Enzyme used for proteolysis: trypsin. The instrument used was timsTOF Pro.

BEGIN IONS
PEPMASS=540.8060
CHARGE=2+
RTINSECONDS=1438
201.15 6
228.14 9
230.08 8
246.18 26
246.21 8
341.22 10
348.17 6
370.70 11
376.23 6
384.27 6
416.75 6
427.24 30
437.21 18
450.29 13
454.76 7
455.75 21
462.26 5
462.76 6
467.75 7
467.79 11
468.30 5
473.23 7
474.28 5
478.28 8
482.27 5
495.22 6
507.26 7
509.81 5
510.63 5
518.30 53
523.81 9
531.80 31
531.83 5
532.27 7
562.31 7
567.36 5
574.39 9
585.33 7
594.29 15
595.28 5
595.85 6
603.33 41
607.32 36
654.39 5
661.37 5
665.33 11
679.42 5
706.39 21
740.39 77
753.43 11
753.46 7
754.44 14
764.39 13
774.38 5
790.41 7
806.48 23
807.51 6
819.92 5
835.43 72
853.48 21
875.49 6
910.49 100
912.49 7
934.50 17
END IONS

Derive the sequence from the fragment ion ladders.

Precursor at m/z 540.8060 and 2+, hence neutral mass 1079.597 Da.

Starting from water plus a proton (19.018), the y series reads from the C-terminus:
y2 246.18: +227.16 = a gap (could be K + V, in either order)
y? 603.33: +357.15 = a gap (residues unknown)
y? 740.39: +137.06 = H
y? 853.48: +113.09 = L/I
y? 910.49: +57.01 = G
Taking the last y ion from MH+ leaves 170.11 = a gap (could be A + V, or G + L/I, in either order)

b series, read from the N-terminus, beginning at a proton (1.007):
b2 228.14: +227.13 = a gap (could be A + R, or L/I + N, or Q + V, in either order)
b3 341.22: +113.08 = L/I
b4 478.28: +137.06 = H
b5 607.32: +129.04 = E
b6 706.39: +99.07 = V
b7 835.43: +129.04 = E
b8 934.50: +99.07 = V
From the final b ion to the whole peptide (MH+ minus water): 128.09 = K

What the steps support is [gap 170.11]GLHEVEVK; they leave the rest open. Leu and Ile weigh the same, so both are written L.

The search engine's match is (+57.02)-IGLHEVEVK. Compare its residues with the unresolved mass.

(+57.02)-I weighs 170.106, for the gap of 170.11.
Whole peptide: calculated 1079.598 Da, measured 1079.597.

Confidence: 85%
Ions assigned: 228.14 (b2) | 246.18 (y2) | 341.22 (b3) | 370.70 (y6²⁺) | 427.24 (y7²⁺) | 437.21 (int. GLHE) | 450.29 (a4) | 455.75 (y8²⁺) | 467.75 (b8²⁺) | 478.28 (b4) | 495.22 (int. HEVE) | 531.80 (precursor-H2O²⁺) | 585.33 (y5-H2O) | 603.33 (y5) | 607.32 (b5) | 706.39 (b6) | 740.39 (y6) | 835.43 (b7) | 853.48 (y7) | 910.49 (y8) | 934.50 (b8)